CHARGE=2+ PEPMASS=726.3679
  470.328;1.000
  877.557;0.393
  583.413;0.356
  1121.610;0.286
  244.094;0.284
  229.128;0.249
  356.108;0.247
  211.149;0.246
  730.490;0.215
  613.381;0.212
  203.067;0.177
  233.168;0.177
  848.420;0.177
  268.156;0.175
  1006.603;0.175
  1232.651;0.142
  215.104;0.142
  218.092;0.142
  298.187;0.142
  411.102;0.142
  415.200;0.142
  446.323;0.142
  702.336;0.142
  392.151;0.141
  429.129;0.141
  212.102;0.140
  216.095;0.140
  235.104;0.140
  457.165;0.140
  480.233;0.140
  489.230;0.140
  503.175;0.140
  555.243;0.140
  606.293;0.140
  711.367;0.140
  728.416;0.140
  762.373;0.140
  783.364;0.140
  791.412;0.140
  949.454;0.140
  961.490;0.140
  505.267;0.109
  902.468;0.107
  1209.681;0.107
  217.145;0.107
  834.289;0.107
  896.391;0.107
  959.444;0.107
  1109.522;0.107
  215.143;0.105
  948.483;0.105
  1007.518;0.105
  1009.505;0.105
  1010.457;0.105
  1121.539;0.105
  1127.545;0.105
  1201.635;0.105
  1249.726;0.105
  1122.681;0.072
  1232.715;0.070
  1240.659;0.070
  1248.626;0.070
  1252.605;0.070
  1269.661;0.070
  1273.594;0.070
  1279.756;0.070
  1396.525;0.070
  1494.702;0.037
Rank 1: SDQDEFFLPLIK
Probability correct: 90%
PTMs: none
Molecular formula: C68H102N14O21
Matched intensity: 27%
Cleavages seen: 7 of 11
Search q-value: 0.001
Order not fixed by the main ion series: S1-D2, P9-K12
Labelled peaks: 470.328 (y4) | 877.557 (y7) | 583.413 (y5) | 1121.610 (y9) | 730.490 (y6) | 203.067 (b2) | 1006.603 (y8) | 1232.651 (y10-NH3) | 429.129 (b4-NH3)

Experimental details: Organism: Oncorhynchus mykiss. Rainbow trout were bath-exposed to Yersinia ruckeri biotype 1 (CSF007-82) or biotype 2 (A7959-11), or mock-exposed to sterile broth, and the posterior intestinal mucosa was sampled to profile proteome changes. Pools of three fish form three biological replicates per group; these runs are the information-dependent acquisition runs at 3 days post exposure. The sample: material: posterior intestinal mucosa; treatment: Yersinia ruckeri biotype 2 (A7959-11) bath exposure; time: 3 days post exposure; extract: FASP tryptic digest. The protease used was trypsin. Spectra from TripleTOF 5600.